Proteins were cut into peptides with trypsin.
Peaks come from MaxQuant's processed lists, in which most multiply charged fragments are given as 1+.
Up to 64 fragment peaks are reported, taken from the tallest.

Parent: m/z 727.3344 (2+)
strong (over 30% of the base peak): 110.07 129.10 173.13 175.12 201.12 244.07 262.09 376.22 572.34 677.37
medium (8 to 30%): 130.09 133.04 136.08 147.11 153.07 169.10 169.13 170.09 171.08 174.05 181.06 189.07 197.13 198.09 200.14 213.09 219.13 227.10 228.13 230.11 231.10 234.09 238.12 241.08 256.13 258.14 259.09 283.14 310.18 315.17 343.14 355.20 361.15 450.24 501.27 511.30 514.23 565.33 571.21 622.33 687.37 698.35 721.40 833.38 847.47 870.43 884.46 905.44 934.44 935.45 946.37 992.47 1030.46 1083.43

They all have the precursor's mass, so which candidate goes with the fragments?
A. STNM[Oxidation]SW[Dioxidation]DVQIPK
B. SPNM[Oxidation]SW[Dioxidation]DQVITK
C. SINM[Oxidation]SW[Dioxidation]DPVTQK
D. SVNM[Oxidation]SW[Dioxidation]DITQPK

Choice C, SINM[Oxidation]SW[Dioxidation]DPVTQK.

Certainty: probable
Annotation: {"147.11": "y1+", "376.22": "y3+", "572.34": "y5+", "687.37": "y6+", "905.44": "y7+", "992.47": "y8+", "201.12": "b2+", "315.17": "b3+", "129.10": "y1-H2O+", "130.09": "y1-NH3+", "258.14": "y2-NH3+", "173.13": "a2+"}